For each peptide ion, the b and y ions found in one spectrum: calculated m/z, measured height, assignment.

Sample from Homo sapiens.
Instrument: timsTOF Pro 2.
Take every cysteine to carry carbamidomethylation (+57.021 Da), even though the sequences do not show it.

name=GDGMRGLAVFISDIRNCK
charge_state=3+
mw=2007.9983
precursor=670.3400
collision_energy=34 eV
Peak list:
  (307.14 : 41) (y2)
  (345.69 : 42) (y5^2)
  (379.68 : 44) (b8^2)
  (403.20 : 9) (y6^2)
  (421.19 : 52) (y3)
  (429.22 : 40) (b9^2)
  (446.72 : 45) (y7^2)
  (502.75 : 26) (b10^2)
  (503.26 : 19) (y8^2)
  (559.29 : 31) (b11^2)
  (574.24 : 21) (b6)
  (576.80 : 65) (y9^2)
  (577.29 : 16) (y4)
  (602.81 : 33) (b12^2)
  (626.33 : 42) (y10^2)
  (660.32 : 19) (b13^2)
  (687.32 : 50) (b7)
  (690.37 : 31) (y5)
  (746.90 : 35) (y13^2)
  (758.36 : 25) (b8)
  (805.40 : 34) (y6)
  (857.43 : 100) (b9)
  (892.43 : 93) (y7)
  (918.98 : 48) (y16^2)
  (976.50 : 28) (y17^2)
  (1004.50 : 21) (b10)
  (1005.51 : 21) (y8)
  (1117.58 : 31) (b11)
  (1152.58 : 28) (y9)
  (1251.65 : 27) (y10)
  (1319.64 : 18) (b13)
  (1322.69 : 8) (y11)
END

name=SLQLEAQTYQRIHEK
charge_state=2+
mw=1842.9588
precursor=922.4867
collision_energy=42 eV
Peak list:
  (413.21 : 100) (y3)
  (526.30 : 63) (y4)
  (571.31 : 64) (b5)
  (642.35 : 48) (b6)
  (682.40 : 86) (y5)
  (1074.57 : 57) (y8)
  (1202.63 : 23) (y9)
  (1273.66 : 52) (y10)
END

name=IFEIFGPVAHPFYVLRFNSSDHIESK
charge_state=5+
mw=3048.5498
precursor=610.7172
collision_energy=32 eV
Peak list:
  (234.14 : 67) (y2)
  (261.16 : 100) (b2)
  (363.19 : 27) (y3)
  (390.20 : 47) (b3)
  (476.27 : 42) (y4)
  (503.29 : 26) (b4)
  (613.33 : 16) (y5)
  (707.38 : 72) (b6)
  (728.36 : 48) (y6)
  (809.43 : 26) (b14^2)
  (847.93 : 58) (y14^2)
  (902.42 : 34) (y8)
  (969.99 : 65) (y16^2)
  (1016.46 : 31) (y9)
  (1038.52 : 45) (y17^2)
  (1074.04 : 34) (y18^2)
  (1200.61 : 27) (y21^2)
END

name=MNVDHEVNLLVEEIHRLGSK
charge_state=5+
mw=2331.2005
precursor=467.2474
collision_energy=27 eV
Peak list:
  (291.17 : 42) (y3)
  (470.27 : 100) (y8^2)
  (584.33 : 58) (y10^2)
  (697.41 : 46) (y6)
  (1052.48 : 11) (b9)
  (1068.58 : 42) (y9)
  (1167.65 : 35) (y10)
END

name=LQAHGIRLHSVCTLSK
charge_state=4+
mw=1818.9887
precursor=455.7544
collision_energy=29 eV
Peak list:
  (234.14 : 62) (y2)
  (242.15 : 81) (b2)
  (448.28 : 80) (y4)
  (466.24 : 58) (y8^2)
  (507.27 : 29) (b5)
  (513.80 : 83) (b9^2)
  (557.32 : 60) (b10^2)
  (606.85 : 46) (b11^2)
  (608.31 : 53) (y5)
  (620.35 : 36) (b6)
  (685.88 : 75) (y12^2)
  (686.87 : 100) (b12^2)
  (707.38 : 70) (y6)
  (754.41 : 64) (y13^2)
  (776.45 : 46) (b7)
  (794.41 : 25) (y7)
  (837.45 : 61) (b15^2)
  (889.54 : 48) (b8)
  (1026.60 : 50) (b9)
  (1044.55 : 36) (y9)
  (1370.76 : 56) (y12)
END

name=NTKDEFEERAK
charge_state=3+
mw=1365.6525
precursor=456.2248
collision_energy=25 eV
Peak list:
  (459.22 : 67) (b4)
  (503.29 : 81) (y4)
  (512.24 : 81) (y8^2)
  (576.29 : 100) (y9^2)
  (588.26 : 55) (b5)
  (626.81 : 89) (y10^2)
  (632.34 : 57) (y5)
  (735.33 : 25) (b6)
  (779.40 : 95) (y6)
  (908.45 : 31) (y7)
  (993.42 : 63) (b8)
  (1023.47 : 8) (y8)
END

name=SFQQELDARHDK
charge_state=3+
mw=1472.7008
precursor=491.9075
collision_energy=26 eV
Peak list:
  (235.11 : 18) (b2)
  (262.14 : 33) (y2)
  (313.67 : 30) (y5^2)
  (363.17 : 23) (b3)
  (371.19 : 35) (y6^2)
  (399.20 : 35) (y3)
  (427.73 : 36) (y7^2)
  (491.22 : 29) (b4)
  (492.25 : 89) (y8^2)
  (538.26 : 33) (b9^2)
  (555.30 : 31) (y4)
  (556.28 : 57) (y9^2)
  (620.27 : 28) (b5)
  (620.31 : 100) (y10^2)
  (626.34 : 37) (y5)
  (693.84 : 39) (y11^2)
  (733.35 : 11) (b6)
  (741.36 : 54) (y6)
  (848.38 : 33) (b7)
  (854.45 : 50) (y7)
  (983.49 : 15) (y8)
  (1075.52 : 7) (b9)
  (1111.55 : 25) (y9)
  (1239.61 : 17) (y10)
END

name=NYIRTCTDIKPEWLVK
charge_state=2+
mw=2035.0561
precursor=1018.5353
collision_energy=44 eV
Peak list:
  (545.34 : 57) (y4)
  (771.44 : 66) (y6)
  (1012.62 : 100) (y8)
  (1024.45 : 86) (b8)
  (1137.54 : 34) (b9)
END

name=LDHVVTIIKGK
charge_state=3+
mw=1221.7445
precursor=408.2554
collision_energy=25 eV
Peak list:
  (332.23 : 40) (y3)
  (333.18 : 59) (b6^2)
  (366.18 : 82) (b3)
  (445.31 : 51) (y4)
  (465.25 : 56) (b4)
  (497.82 : 71) (y9^2)
  (555.34 : 50) (y10^2)
  (558.40 : 34) (y5)
  (564.31 : 99) (b5)
  (659.45 : 47) (y6)
  (665.36 : 66) (b6)
  (758.51 : 100) (y7)
  (778.45 : 5) (b7)
  (857.58 : 28) (y8)
END

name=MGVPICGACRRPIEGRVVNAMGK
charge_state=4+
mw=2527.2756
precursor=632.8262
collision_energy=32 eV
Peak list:
  (204.13 : 55) (y2)
  (288.14 : 72) (b3)
  (406.21 : 49) (y4)
  (466.26 : 62) (y9^2)
  (619.32 : 48) (y6)
  (629.80 : 100) (b11^2)
  (635.85 : 80) (y12^2)
  (718.39 : 6) (y7)
  (791.95 : 48) (y14^2)
  (799.39 : 34) (b14^2)
  (871.97 : 34) (y15^2)
  (1102.50 : 76) (b10)
END